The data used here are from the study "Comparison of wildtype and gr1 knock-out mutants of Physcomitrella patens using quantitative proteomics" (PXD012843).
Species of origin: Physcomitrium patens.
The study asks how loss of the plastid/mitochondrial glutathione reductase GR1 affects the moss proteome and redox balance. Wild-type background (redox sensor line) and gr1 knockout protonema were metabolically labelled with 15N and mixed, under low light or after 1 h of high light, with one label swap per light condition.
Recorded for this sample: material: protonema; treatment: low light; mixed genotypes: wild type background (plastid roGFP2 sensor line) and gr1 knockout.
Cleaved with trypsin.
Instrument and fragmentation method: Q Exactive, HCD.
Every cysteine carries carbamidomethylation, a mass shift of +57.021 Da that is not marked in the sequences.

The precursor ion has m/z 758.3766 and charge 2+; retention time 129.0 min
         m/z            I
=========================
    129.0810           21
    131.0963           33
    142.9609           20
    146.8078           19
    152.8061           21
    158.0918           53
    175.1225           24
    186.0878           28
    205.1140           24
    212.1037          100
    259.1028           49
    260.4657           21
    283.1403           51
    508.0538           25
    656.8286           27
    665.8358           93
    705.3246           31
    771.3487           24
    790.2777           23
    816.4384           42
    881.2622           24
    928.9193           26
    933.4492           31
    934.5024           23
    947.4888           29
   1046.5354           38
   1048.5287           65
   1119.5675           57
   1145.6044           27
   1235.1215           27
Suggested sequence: NAPNATMEAVEGAIK [90%]
Mods: none
Molecular formula: C63H106N18O23S
Calculated monoisotopic mass: 1514.7399 Da
Share of listed intensity explained: 51%
Bonds covered: 6 of 14
Neutral mass: 1514.739 Da
Residues whose order the peaks leave open: N1-A2, E8-K15
Fragment matches:
- 212.1037: int(PN)
- 665.8358: y(13)(2+)
- 1048.5287: y(10)
- 1119.5675: y(11)
- 158.0918: a(2)
- 283.1403: b(3)
- 816.4384: y(8)
- 947.4888: y(9)
- 186.0878: b(2)
- 656.8286: y(13)-H2O(2+)